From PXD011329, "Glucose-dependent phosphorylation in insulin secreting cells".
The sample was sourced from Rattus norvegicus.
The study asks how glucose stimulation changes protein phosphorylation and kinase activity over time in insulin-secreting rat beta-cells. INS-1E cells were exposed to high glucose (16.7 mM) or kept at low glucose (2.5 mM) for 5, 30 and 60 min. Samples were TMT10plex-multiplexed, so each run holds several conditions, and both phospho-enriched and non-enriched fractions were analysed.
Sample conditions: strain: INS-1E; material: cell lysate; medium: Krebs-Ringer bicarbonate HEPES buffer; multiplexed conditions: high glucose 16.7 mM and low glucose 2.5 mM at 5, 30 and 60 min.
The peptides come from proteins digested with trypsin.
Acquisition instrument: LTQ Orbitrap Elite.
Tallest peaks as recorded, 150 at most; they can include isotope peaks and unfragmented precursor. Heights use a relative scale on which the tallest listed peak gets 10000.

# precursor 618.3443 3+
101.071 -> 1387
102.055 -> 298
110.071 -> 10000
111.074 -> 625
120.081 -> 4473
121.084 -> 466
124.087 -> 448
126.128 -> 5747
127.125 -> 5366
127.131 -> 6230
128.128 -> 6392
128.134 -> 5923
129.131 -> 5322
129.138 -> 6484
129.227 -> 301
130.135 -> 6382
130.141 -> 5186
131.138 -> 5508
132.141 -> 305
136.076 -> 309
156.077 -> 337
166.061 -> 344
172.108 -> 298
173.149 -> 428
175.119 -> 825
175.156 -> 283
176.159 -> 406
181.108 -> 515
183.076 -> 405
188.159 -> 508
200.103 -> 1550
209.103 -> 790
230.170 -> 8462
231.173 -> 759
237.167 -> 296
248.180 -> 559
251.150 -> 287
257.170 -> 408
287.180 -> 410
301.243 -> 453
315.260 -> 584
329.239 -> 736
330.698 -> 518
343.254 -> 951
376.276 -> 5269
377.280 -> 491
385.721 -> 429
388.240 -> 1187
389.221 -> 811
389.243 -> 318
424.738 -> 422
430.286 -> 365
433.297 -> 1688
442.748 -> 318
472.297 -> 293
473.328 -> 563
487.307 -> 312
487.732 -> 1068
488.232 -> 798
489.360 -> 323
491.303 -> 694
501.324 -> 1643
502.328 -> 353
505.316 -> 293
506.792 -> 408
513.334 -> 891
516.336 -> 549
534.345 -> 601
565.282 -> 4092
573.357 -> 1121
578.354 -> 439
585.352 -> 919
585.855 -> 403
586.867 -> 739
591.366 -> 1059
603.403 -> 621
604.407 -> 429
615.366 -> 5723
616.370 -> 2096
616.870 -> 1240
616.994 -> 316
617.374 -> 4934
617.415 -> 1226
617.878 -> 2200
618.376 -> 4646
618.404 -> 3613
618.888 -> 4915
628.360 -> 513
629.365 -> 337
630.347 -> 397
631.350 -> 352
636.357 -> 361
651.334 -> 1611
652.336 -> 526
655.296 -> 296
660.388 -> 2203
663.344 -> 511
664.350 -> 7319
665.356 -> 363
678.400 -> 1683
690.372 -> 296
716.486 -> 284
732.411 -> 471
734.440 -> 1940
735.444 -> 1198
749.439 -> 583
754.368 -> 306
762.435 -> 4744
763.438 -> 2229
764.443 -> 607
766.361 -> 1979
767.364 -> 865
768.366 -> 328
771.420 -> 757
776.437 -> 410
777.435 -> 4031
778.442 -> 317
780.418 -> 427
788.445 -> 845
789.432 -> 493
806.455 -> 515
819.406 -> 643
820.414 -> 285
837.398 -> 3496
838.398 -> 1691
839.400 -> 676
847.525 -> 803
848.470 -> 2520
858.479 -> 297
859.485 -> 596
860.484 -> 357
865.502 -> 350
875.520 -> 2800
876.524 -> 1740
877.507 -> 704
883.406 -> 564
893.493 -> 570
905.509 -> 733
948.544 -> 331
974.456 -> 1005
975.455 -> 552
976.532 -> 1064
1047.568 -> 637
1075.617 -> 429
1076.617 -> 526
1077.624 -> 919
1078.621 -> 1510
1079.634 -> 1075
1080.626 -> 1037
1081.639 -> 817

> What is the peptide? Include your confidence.
(+229.16)-GYDVIAQAQSGTGK(+229.16)
Confidence: high

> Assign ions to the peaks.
[(376.276, "y1 +K(+229.16)"), (433.297, "y2 +G"), (534.345, "y3 +T"), (591.366, "y4 +G"), (678.400, "y5 +S"), (806.455, "y6 +Q"), (565.282, "b3 +(+229.16)-GYD"), (664.350, "b4 +V"), (777.435, "b5 +I"), (848.470, "b6 +A"), (976.532, "b7 +Q"), (1047.568, "b8 +A"), (516.336, "y3-18"), (573.357, "y4-18"), (287.180, "y4-18^2+"), (660.388, "y5-18"), (330.698, "y5-18^2+"), (788.445, "y6-18"), (789.432, "y6-17"), (859.485, "y7-18"), (636.357, "y11-17^2+"), (749.439, "a5"), (101.071, "immonium Q"), (136.076, "immonium Y"), (230.170, "intact tag"), (126.128, "reporter"), (127.125, "reporter"), (127.131, "reporter"), (128.128, "reporter"), (128.134, "reporter"), (129.131, "reporter"), (129.138, "reporter"), (130.135, "reporter"), (130.141, "reporter"), (131.138, "reporter"), (132.141, "reporter iso1"), (231.173, "intact tag iso1"), (377.280, "y1 iso1"), (665.356, "b4 iso1"), (778.442, "b5 iso1"), (860.484, "y7-18 iso1")]

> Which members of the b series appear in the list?
b3, b4, b5, b6, b7 and b8.

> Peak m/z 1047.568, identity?
The ion b8 gives the peak at m/z 1047.568; it corresponds to the first 8 residues (GYDVIAQA), charge 1+.